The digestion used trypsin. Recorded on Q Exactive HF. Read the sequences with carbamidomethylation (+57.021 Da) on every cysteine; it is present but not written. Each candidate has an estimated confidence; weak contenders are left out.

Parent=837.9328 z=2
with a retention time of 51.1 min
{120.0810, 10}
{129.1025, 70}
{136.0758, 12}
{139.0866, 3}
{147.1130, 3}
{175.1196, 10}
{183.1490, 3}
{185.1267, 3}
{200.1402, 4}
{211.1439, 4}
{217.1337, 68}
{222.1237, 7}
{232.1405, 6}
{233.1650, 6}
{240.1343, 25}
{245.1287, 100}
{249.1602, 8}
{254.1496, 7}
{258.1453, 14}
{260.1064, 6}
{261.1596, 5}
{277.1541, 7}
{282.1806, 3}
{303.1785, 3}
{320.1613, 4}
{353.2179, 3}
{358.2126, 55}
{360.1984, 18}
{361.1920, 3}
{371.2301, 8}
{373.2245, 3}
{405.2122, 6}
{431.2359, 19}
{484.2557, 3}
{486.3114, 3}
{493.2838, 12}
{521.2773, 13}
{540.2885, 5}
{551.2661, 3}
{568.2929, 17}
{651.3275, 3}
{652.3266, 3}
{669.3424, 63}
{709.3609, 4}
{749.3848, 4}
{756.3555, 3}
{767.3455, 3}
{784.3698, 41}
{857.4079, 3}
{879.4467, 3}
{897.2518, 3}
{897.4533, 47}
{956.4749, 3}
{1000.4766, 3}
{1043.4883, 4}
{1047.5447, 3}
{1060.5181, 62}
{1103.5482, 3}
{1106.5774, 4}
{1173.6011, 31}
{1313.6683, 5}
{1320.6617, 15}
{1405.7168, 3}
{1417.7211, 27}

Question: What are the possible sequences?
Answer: EKPFLYLDTHAGAGR (99%)

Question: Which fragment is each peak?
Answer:
120.0810 → immonium F
136.0758 → immonium Y
175.1196 → y1+
217.1337 → internal PF-CO
232.1405 → y2+
233.1650 → internal FL-CO
240.1343 → b2-H2O+
245.1287 → internal PF
249.1602 → internal LY-CO
258.1453 → b2+
261.1596 → internal FL
277.1541 → internal LY
303.1785 → y3+
358.2126 → internal PFL
360.1984 → y4+
373.2245 → internal KPF
431.2359 → y5+
484.2557 → b4-H2O+
521.2773 → internal PFLY
551.2661 → y6-NH3+
568.2929 → y6+
651.3275 → y7-H2O+
669.3424 → y7+
709.3609 → y13++
749.3848 → internal PFLYLD
767.3455 → y8-NH3+
784.3698 → y8+
879.4467 → y9-H2O+
897.4533 → y9+
1043.4883 → y10-NH3+
1060.5181 → y10+
1173.6011 → y11+
1320.6617 → y12+
1417.7211 → y13+

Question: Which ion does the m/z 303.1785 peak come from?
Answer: The ion y3+ accounts for m/z 303.1785: the last 3 residues (AGR), charge 1+.

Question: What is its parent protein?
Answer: Ribosomal RNA large subunit methyltransferase J (rlmJ, B4EZ76, Proteus mirabilis), residues 33 to 47.

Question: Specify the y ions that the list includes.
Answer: y1, y2, y3, y4, y5, y6, y7, y8, y9, y10, y11, y12 and y13.